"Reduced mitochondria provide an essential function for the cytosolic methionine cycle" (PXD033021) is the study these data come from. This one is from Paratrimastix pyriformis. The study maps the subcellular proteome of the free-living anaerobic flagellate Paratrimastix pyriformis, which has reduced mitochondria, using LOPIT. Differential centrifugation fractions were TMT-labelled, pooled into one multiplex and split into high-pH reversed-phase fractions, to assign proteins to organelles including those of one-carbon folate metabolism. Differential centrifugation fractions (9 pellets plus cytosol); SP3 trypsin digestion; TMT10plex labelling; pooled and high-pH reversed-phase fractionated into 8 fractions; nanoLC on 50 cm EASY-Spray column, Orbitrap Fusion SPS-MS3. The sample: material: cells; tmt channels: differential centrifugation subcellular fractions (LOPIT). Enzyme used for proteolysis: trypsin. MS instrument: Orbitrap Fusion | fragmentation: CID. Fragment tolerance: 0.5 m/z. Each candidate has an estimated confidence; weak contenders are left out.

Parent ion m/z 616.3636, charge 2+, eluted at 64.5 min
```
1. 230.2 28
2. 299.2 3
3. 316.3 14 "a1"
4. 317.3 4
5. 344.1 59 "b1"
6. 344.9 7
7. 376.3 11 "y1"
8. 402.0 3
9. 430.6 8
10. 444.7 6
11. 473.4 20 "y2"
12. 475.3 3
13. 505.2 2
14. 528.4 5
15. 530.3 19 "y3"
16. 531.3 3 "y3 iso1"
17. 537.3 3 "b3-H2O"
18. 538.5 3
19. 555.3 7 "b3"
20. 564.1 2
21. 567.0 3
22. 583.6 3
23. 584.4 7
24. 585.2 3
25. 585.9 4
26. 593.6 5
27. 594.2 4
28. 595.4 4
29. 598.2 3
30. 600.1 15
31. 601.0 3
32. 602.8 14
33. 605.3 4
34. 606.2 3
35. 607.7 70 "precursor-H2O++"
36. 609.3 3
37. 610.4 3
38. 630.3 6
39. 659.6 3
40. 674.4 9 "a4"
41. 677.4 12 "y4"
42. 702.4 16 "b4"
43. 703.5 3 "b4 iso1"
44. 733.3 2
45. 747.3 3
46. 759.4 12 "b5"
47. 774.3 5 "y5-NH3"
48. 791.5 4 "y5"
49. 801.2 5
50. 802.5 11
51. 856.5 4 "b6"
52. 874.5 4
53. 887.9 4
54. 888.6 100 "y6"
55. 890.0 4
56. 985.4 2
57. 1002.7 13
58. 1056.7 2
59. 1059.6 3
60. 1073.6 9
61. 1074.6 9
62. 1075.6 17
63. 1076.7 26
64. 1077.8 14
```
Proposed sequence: (+229.16)-NPNFGPK(+229.16), probability 99%
Chemical formula: C51[13C]8H92N12[15N]2O14
Error: -0.0 ppm
Explained intensity: 56%
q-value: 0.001
Protein match: Uncharacterized protein (PAPYR_10154, A0ABQ8U6N1)
Position in protein: 94-100
Stretches of unproven order: none